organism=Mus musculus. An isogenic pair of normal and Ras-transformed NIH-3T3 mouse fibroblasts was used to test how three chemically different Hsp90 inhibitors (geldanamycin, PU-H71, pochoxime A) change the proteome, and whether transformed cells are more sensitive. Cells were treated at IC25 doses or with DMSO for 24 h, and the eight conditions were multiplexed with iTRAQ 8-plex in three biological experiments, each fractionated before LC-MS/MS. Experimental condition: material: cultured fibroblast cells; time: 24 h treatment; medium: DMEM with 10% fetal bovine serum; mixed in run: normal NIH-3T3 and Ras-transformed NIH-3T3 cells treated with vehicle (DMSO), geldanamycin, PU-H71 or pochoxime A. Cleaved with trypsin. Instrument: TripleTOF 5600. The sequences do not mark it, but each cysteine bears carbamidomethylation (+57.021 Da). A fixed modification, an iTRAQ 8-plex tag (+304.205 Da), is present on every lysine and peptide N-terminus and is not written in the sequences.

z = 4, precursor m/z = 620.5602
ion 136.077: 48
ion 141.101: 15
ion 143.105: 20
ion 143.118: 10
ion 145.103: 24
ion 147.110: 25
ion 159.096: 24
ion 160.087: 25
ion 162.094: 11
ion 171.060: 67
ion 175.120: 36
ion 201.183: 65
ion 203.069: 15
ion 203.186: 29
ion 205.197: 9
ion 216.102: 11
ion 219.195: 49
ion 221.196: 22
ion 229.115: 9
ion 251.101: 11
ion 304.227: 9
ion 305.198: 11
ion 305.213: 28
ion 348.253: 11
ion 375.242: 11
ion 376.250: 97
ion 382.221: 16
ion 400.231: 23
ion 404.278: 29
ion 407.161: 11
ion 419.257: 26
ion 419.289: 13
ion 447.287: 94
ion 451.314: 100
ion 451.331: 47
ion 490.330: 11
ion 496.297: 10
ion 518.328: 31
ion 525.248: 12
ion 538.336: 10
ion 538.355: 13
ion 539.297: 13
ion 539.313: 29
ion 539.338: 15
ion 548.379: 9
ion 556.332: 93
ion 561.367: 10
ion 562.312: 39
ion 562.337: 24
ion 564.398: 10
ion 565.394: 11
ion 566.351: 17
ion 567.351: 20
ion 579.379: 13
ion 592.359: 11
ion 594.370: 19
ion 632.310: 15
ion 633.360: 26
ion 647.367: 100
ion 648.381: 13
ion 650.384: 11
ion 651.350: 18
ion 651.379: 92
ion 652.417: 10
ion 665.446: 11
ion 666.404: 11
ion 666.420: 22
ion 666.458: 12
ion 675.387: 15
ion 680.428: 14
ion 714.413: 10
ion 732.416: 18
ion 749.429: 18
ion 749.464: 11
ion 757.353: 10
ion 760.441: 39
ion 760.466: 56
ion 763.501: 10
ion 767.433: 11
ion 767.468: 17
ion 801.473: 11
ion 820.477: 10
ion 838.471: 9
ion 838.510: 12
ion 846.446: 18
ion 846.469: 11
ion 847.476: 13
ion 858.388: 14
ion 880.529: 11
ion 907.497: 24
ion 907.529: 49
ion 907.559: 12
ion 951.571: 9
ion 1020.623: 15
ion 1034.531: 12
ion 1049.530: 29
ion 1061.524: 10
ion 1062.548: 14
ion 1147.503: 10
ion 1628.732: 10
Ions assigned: y1 +R at 175.120, y4 +PQR at 556.332, y11²⁺ at 632.310, y13²⁺ +SY at 757.353, y14 +D at 1628.732, y15²⁺ +S at 858.388, b1 +A at 376.250, b2 +A at 447.287, b4 +FG at 651.379, a1 at 348.253, a2 at 419.289, int(PQR) at 382.221, Imm-Y at 136.077, tag ion at 305.213
Proposed peptide: AAFGISDSYVDGSSFDPQRR
Certainty: very strong
Mods: only the fixed ones | Error: +1.4 ppm | Explained intensity: 25% | Protein match: Serine/arginine repetitive matrix protein 2 (Srrm2, Q8BTI8) | Stretches of unproven order: F3-G4, S8-Y9, V10-D16, P17-R19